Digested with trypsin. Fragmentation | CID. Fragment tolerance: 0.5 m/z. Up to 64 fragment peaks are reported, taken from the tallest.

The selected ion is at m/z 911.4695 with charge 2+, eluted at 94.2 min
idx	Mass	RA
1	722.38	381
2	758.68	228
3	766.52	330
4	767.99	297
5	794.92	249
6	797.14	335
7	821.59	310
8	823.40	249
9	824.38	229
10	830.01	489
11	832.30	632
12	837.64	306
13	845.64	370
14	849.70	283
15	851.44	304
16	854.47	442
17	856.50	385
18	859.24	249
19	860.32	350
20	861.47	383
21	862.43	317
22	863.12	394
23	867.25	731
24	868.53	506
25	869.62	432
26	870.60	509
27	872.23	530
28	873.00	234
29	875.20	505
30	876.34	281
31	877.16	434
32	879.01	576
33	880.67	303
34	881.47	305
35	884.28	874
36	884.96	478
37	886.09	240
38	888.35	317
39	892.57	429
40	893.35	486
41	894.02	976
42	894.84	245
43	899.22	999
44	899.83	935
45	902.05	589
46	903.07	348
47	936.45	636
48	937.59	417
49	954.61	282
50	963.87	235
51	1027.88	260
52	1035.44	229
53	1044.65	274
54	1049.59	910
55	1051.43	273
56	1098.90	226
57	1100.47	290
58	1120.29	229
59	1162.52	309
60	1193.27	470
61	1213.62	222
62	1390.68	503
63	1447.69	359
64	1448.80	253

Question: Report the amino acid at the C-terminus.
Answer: Lysine (K).

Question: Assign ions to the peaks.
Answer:
y_6: 722.38
y_14²⁺: 767.99
y_7: 821.59
y_8: 936.45
y_8 iso1: 937.59
y_9: 1049.59
b_11: 1100.47
y_10: 1162.52
b_12: 1213.62
y_12: 1390.68
y_13: 1447.69
y_13 iso1: 1448.80

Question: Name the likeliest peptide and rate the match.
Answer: SAESGPMLLDVLEGYLK (confident)

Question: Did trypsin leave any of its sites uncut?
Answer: No missed sites.

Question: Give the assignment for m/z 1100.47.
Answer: m/z: 1100.47 | Ion: b_11 | Description: the first 11 residues (SAESGPMLLDV), charge 1+

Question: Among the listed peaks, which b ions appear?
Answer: b11 and b12.